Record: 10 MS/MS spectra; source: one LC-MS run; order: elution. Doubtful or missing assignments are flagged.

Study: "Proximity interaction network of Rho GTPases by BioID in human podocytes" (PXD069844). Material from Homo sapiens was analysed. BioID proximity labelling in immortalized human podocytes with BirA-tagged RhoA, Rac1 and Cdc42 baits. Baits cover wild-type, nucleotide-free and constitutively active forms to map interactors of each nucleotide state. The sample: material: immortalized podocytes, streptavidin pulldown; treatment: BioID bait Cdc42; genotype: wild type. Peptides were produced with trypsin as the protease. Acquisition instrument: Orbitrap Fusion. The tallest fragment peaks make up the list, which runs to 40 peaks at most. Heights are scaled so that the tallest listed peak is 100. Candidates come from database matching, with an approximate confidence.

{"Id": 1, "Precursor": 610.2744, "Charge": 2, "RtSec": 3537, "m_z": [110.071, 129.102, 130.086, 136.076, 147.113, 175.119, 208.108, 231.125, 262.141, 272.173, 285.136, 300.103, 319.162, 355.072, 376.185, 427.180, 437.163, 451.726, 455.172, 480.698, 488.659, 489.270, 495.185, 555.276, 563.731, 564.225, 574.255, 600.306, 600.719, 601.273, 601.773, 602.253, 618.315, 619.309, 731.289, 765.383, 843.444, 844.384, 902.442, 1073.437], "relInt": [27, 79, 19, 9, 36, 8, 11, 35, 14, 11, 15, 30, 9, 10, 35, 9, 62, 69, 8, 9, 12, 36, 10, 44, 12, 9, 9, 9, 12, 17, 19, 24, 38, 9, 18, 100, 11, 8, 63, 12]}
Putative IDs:
1) [Formyl]-C[Carboxymethyl]KHFELGGDK: 80%
2) C[Carboxymethyl]K[Formyl]HFELGGDK: 10%
Same sequence; the site is what is uncertain.
Peaks accounted for (top candidate): 110.071 = H immonium, 129.102 = y1-18, 130.086 = y1-17, 147.113 = y1, 262.141 = y2, 285.136 = int. HF, 300.103 = b2-18, 319.162 = y3, 376.185 = y4, 427.180 = a3, 437.163 = b3-18, 451.726 = y8^2, 455.172 = b3, 489.270 = y5, 600.306 = y6-18, 601.273 = precursor-18^2, 601.773 = precursor-17^2, 618.315 = y6, 731.289 = b5, 765.383 = y7, 844.384 = b6, 902.442 = y8, 1073.437 = b9

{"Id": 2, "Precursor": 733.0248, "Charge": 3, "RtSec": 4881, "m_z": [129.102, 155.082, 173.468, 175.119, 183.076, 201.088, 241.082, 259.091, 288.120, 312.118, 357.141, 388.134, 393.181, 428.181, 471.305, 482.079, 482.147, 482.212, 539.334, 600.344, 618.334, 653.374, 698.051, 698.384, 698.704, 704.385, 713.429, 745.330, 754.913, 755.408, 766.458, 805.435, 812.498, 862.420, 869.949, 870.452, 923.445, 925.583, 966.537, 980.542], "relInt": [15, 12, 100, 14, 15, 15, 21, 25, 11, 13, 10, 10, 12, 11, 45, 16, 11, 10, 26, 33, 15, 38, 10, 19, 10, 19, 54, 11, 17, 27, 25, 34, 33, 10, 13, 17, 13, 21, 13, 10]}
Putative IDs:
1) EAEEETTNDN[Ammonia-loss]GVLVLEPARK: 35%
2) EAEEETTN[Ammonia-loss]DNGVLVLEPARK: 35%
Same sequence; the site is what is uncertain.
Peaks accounted for (top candidate): 129.102 = y1-18, 183.076 = b2-18, 201.088 = b2, 312.118 = b3-18, 388.134 = int. EEE, 471.305 = y4, 600.344 = y5, 704.385 = y13^2, 713.429 = y6, 754.913 = y14^2, 805.435 = y15^2, 812.498 = y7, 869.949 = y16^2, 870.452 = y16^2 isotope, 925.583 = y8

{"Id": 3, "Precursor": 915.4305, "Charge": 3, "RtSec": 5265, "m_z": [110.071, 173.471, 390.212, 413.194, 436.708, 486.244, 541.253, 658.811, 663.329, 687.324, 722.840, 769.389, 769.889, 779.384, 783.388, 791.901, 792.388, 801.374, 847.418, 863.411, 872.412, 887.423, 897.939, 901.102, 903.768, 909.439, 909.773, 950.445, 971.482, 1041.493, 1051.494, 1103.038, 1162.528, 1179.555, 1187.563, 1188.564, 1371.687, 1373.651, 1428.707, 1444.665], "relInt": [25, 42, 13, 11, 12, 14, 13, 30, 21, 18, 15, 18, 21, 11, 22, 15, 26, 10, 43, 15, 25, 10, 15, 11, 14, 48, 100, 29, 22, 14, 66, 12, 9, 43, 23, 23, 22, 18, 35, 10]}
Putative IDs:
1) [Formyl]-NNRQPYAVSELAGHQTSAESWGTGR: 85%
Explained intensity: 81%
Peaks accounted for: 110.071 = H immonium, 390.212 = y4, 413.194 = b3, 436.708 = b7^2, 486.244 = b8^2, 541.253 = b4, 658.811 = y12^2, 663.329 = y6, 687.324 = y13^2, 722.840 = y14^2, 779.384 = y15^2, 783.388 = b14^2, 801.374 = b6, 847.418 = b15^2, 863.411 = y8, 872.412 = b7, 887.423 = y17^2, 897.939 = b16^2, 909.439 = precursor-18^3, 909.773 = precursor-17^3, 950.445 = y9, 971.482 = b8, 1041.493 = b19^2, 1051.494 = y10, 1162.528 = y11-17, 1179.555 = y11, 1187.563 = b10, 1188.564 = b10 isotope, 1371.687 = b12, 1428.707 = b13, 1444.665 = y14

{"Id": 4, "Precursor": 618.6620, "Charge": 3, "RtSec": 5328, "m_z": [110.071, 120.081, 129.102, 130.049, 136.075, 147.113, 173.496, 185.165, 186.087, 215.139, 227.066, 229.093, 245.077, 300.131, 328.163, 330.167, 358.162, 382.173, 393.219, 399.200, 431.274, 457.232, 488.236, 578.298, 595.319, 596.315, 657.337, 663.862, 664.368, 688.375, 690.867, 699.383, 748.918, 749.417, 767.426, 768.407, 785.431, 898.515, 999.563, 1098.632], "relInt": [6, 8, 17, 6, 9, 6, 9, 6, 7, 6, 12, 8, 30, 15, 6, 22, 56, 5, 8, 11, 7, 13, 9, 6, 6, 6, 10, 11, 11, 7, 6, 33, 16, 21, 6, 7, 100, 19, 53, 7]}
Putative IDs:
1) [Formyl]-SELVANNVTLPAGEQRK: 85%
Explained intensity: 86%
Peaks accounted for: 129.102 = y1-18, 147.113 = y1, 186.087 = int. AN, 215.139 = int. TL, 227.066 = b2-18, 229.093 = int. NN, 245.077 = b2, 300.131 = int. ANN, 328.163 = int. NNV, 330.167 = a3, 358.162 = b3, 393.219 = y7^2, 399.200 = int. VANN, 431.274 = y3, 457.232 = b4, 663.862 = y12^2, 664.368 = y12^2 isotope, 688.375 = y6, 690.867 = y13-17^2, 699.383 = y13^2, 748.918 = y14^2, 749.417 = y14^2 isotope, 767.426 = y7-18, 768.407 = y7-17, 785.431 = y7, 898.515 = y8, 999.563 = y9, 1098.632 = y10

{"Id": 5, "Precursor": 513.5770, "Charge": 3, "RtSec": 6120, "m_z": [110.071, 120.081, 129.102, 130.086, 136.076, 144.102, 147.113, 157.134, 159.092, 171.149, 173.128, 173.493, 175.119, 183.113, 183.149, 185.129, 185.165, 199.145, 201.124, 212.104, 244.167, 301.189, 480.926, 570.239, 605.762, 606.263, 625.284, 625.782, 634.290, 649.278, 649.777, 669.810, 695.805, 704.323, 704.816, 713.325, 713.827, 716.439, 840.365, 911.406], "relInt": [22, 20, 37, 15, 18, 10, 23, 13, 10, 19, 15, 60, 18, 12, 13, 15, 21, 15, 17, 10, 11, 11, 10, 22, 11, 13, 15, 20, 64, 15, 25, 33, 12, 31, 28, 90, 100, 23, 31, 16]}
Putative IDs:
1) ISAPNVDFNLEGPK with a calcium ion in place of two protons (+37.947 Da) (unlocalised): 40%
Peaks accounted for: 120.081 = F immonium, 129.102 = y1-18, 130.086 = y1-17, 147.113 = y1, 173.128 = a2, 183.113 = b2-18, 201.124 = b2, 212.104 = int. PN, 244.167 = y2, 301.189 = y3, 625.284 = y11-18^2, 625.782 = y11-17^2, 634.290 = y11^2, 669.810 = y12^2, 704.323 = y13-18^2, 704.816 = y13-17^2, 713.325 = y13^2, 713.827 = y13^2 isotope

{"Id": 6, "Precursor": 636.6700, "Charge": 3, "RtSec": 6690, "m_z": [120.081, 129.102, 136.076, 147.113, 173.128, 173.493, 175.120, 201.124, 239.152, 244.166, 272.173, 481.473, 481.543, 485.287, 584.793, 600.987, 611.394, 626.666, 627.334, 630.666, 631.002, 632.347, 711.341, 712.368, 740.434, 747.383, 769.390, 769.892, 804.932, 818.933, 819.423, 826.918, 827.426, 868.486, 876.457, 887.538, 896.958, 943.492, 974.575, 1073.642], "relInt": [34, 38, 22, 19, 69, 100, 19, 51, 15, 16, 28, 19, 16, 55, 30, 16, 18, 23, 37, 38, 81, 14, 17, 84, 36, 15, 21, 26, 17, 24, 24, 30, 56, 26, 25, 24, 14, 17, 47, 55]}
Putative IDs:
1) VRELLEQISAFDNVPR plus a sodium ion in place of a proton (+21.982 Da), site not determined: 90%
Peaks accounted for: 120.081 = b2-17^2, 173.128 = int. IS-28, 175.120 = y1, 201.124 = int. IS, 239.152 = b2-17, 272.173 = y2, 485.287 = y4, 584.793 = y10^2, 611.394 = b5, 630.666 = precursor-18^3, 631.002 = precursor-17^3, 712.368 = b12^2, 740.434 = b6, 769.390 = b13^2, 769.892 = b13^2 isotope, 818.933 = b14^2, 826.918 = y14^2, 827.426 = y14^2 isotope, 868.486 = b7

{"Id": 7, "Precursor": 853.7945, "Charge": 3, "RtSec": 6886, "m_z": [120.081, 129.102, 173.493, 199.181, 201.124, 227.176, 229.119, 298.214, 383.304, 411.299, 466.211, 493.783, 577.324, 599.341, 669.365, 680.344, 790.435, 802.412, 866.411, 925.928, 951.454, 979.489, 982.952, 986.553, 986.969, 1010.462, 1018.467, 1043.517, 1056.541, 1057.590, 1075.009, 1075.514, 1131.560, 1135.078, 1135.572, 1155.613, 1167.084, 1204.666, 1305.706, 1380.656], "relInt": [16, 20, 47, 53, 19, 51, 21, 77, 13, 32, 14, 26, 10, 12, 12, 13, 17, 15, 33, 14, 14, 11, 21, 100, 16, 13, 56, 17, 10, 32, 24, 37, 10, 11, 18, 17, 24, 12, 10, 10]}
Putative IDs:
1) VETGVLK[Formyl]PGM[Oxidation]VVTFAPVNVTTEVK: 20%
2) VET[Formyl]GVLKPGM[Oxidation]VVTFAPVNVTTEVK: 10%
Same sequence; the site is what is uncertain.
Peaks accounted for (top candidate): 120.081 = F immonium, 129.102 = y1-18, 201.124 = a2, 229.119 = b2, 493.783 = y9^2, 577.324 = y5, 599.341 = b6, 669.365 = b13-18^2, 790.435 = y7, 986.553 = y9, 1056.541 = b10, 1057.590 = y10, 1155.613 = b11, 1204.666 = y11, 1305.706 = y12

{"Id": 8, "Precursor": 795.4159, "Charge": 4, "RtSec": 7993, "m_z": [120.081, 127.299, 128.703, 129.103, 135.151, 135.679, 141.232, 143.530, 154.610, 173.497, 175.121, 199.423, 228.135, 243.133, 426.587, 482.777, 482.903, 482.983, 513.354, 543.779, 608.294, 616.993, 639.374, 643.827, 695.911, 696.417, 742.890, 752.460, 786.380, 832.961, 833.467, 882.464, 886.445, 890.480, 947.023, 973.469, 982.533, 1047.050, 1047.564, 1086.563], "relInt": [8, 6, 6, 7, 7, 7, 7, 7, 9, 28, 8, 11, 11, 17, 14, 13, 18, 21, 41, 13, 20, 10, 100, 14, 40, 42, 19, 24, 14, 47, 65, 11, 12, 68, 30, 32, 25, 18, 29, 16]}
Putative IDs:
1) KDGNAS[Formyl]GTTLLEALDC[Carboxymethyl]ILPPTRPTDKPLR: 20%
2) KDGNASGT[Formyl]TLLEALDC[Carboxymethyl]ILPPTRPTDKPLR: 5%
3) KDGNASGTT[Formyl]LLEALDC[Carboxymethyl]ILPPTRPTDKPLR: 5%
Same sequence; the site is what is uncertain.
Peaks accounted for (top candidate): 175.121 = y1, 243.133 = int. LE, 426.587 = y11^3, 513.354 = y4, 543.779 = b11^2, 608.294 = b12^2, 639.374 = y11^2, 643.827 = b13^2, 695.911 = y12^2, 696.417 = y12^2 isotope, 752.460 = y13^2, 832.961 = y14^2, 833.467 = y14^2 isotope, 890.480 = y15^2, 947.023 = y16^2, 973.469 = b10, 982.533 = y17^2, 1047.050 = y18^2, 1086.563 = b11

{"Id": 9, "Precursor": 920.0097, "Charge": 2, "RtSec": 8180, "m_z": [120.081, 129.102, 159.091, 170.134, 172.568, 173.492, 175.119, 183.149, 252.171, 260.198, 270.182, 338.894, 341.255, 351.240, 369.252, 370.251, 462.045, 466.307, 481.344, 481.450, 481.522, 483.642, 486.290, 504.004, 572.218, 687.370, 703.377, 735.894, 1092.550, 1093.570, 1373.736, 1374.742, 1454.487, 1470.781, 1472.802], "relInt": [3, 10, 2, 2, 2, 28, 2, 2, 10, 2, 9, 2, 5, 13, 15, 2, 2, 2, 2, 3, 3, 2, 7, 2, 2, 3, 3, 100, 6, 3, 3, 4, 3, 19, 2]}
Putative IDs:
1) [Formyl]-LKVPPAINQFTQALDR: 35%
Peaks accounted for: 120.081 = F immonium, 175.119 = y1, 252.171 = b2-18, 270.182 = b2, 341.255 = a3, 351.240 = b3-18, 369.252 = b3, 466.307 = b4, 486.290 = b9-18^2, 687.370 = y12^2, 703.377 = y6, 735.894 = y13^2, 1092.550 = y9, 1373.736 = y12, 1374.742 = y12 isotope, 1470.781 = y13

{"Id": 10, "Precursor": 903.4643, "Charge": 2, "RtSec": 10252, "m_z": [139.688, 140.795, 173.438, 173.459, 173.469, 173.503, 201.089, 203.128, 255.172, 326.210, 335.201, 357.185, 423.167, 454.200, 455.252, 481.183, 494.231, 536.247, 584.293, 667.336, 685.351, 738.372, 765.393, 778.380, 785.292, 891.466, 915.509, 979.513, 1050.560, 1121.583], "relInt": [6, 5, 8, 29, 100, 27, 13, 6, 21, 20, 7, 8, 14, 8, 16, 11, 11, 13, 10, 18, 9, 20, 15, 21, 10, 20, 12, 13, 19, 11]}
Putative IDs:
1) [Formyl]-LLAEETAATISAIEAM[Oxidation]K: 90%
Explained intensity: 36%
Peaks accounted for: 255.172 = b2, 326.210 = b3, 455.252 = b4, 494.231 = y4, 584.293 = b5, 667.336 = b6-18, 685.351 = b6, 738.372 = b7-18, 765.393 = y7, 979.513 = y9, 1050.560 = y10, 1121.583 = y11